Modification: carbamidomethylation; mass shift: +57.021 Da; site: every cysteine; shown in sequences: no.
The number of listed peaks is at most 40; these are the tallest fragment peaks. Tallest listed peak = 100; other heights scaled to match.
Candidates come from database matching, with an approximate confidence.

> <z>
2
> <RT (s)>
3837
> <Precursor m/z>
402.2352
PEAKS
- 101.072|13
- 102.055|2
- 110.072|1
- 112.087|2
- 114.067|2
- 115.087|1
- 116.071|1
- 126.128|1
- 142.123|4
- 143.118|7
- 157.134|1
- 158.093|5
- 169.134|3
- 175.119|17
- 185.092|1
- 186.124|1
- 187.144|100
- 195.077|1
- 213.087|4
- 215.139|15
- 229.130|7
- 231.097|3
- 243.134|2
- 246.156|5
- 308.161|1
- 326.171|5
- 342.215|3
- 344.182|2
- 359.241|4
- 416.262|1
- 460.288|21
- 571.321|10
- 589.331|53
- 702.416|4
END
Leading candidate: TLETLAR
Assignment confidence: near certain
Runners-up: none
Chemical formula: C34H62N10O12
Calculated mass: 802.4549 Da
Mass error: +1.2 ppm
Matched intensity: 86%
Cleavages seen: 6 of 6
From protein: Glutathione hydrolase proenzyme (ggt_1, A0ABR4RG73)
Position in protein: 199-205
Species: Bordetella bronchiseptica
Assigned peaks: 175.12 (y1) | 246.16 (y2) | 359.24 (y3) | 460.29 (y4) | 589.33 (y5) | 702.42 (y6) | 215.14 (b2) | 344.18 (b3) | 158.09 (y1-NH3) | 229.13 (y2-NH3) | 342.22 (y3-NH3) | 571.32 (y5-H2O) | 326.17 (b3-H2O) | 187.14 (a2) | 213.09 (internal ET-H2O) | 231.10 (internal ET) | 243.13 (internal LE) | 102.06 (imm. E) | 112.09 (imm. R-NH3)

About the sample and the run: Species sampled: Bordetella bronchiseptica. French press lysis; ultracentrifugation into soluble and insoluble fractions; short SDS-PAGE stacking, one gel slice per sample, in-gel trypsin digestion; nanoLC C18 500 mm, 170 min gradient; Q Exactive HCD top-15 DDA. Proteins were proteolysed with trypsin. Data were collected on Q Exactive.